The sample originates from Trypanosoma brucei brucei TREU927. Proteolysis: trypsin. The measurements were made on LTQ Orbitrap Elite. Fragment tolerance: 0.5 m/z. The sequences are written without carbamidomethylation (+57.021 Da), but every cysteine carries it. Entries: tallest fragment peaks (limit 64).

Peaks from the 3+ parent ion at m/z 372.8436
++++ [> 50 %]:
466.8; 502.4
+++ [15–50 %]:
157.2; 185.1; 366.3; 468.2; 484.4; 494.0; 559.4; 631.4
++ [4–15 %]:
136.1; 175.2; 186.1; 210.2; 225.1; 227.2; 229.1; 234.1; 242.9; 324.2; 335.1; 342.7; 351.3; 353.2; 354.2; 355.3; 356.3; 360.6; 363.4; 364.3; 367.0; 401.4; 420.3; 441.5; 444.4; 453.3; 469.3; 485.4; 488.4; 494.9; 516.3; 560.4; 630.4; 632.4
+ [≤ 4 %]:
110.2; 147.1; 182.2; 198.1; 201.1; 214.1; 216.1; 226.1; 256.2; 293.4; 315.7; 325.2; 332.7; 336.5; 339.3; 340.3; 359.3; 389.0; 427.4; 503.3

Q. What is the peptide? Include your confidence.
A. {"IAMHCDIEK": 0.99}

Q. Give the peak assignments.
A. 147.1: y1 | 466.8: y7²⁺ | 502.4: y8²⁺ | 185.1: b2 | 453.3: b4 | 157.2: a2 | 110.2: imm. H